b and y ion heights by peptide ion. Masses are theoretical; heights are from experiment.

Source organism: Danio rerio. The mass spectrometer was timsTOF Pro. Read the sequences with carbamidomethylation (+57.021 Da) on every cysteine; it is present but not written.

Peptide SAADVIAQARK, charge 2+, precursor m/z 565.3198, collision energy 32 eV
(230.114 4) [b3] (303.214 4) [y2]
(345.140 19) [b4] (374.251 8) [y3]
(444.209 16) [b5] (502.310 22) [y4]
(557.293 2) [b6] (573.347 100) [y5]
(628.330 1) [b7] (686.431 96) [y6]
(785.499 34) [y7] (827.426 1) [b9]
(900.526 17) [y8] (971.563 6) [y9]
(983.527 1) [b10] (1042.600 3) [y10]

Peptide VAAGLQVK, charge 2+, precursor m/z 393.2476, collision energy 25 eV
(242.150 34) [b3] (246.181 46) [y2]
(299.171 50) [b4] (374.240 36) [y3]
(412.255 12) [b5] (487.324 8) [y4]
(540.314 8) [b6] (544.345 35) [y5]
(615.382 83) [y6] (686.420 100) [y7]

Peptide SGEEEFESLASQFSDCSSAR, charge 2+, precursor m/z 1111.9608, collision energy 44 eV
(246.156 65) [y2] (274.103 37) [b3]
(333.188 57) [y3] (403.146 100) [b4]
(420.220 35) [y4] (532.189 56) [b5]
(580.251 35) [y5] (679.257 21) [b6]
(695.278 55) [y6] (782.310 16) [y7]
(808.300 50) [b7] (895.332 20) [b8]
(929.378 8) [y8] (1008.416 24) [b9]
(1057.437 29) [y9] (1079.453 36) [b10]
(1144.469 29) [y10] (1166.485 24) [b11]
(1215.506 9) [y11] (1294.543 9) [b12]
(1328.590 17) [y12] (1415.622 8) [y13]
(1441.612 16) [b13]